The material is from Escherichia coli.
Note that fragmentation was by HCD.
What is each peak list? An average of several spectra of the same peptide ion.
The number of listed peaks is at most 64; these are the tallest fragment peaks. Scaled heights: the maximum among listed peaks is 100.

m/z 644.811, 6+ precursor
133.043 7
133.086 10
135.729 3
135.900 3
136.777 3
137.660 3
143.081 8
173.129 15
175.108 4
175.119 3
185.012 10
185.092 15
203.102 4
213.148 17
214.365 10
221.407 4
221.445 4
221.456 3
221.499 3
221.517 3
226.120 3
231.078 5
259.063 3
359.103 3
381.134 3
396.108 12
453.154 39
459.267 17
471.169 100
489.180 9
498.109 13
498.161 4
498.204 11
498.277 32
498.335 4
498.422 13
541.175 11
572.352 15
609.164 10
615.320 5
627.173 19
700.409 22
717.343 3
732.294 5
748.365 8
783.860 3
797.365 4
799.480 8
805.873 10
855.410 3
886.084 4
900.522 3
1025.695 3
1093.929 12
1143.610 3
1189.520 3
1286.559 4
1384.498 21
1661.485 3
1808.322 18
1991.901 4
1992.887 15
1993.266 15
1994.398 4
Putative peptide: PTTVN[Deamidated]GGTVHFKGEVVN[Deamidated]AAC[Carbamidomethyl]AVDAGS[Phospho]VDQTVQLGQVR (confidence 30%); or PT[Phospho]TVN[Deamidated]GGTVHFKGEVVN[Deamidated]AAC[Carbamidomethyl]AVDAGSVDQTVQLGQVR (confidence 10%); or PTT[Phospho]VN[Deamidated]GGTVHFKGEVVN[Deamidated]AAC[Carbamidomethyl]AVDAGSVDQTVQLGQVR (confidence 10%); or PTTVN[Deamidated]GGT[Phospho]VHFKGEVVN[Deamidated]AAC[Carbamidomethyl]AVDAGSVDQTVQLGQVR (confidence 5%); or anything else (confidence 45%)
Marked peaks (best match):
175.119 y1
459.267 y4
572.352 y5
700.409 y6
799.480 y7
900.522 y8
1143.610 y10
133.043 Imm-C(cam)